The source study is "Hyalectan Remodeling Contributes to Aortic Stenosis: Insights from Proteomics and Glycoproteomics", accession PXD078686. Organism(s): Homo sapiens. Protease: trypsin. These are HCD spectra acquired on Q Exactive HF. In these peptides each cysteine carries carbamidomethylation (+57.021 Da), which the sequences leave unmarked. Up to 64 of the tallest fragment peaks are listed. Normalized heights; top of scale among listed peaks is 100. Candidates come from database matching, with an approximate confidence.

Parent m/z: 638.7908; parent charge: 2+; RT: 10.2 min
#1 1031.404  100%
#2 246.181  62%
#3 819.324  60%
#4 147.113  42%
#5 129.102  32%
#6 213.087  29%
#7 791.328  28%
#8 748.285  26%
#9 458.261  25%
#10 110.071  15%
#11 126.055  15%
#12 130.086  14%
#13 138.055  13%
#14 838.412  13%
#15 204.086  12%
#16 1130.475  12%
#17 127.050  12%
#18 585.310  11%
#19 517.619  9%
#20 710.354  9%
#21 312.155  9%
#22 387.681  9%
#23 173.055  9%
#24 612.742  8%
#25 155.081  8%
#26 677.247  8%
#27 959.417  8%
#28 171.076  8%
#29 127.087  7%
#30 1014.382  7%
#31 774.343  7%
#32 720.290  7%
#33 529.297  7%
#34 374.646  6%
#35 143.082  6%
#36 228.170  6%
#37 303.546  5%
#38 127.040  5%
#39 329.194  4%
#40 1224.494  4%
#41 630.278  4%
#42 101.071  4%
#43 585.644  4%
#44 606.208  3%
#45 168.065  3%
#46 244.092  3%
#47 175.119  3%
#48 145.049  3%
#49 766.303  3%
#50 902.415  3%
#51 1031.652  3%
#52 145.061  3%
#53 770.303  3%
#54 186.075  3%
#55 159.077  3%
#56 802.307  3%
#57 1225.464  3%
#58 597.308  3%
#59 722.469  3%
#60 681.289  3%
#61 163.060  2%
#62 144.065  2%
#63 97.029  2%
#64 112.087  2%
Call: unassigned
Neutral mass: 1275.567 Da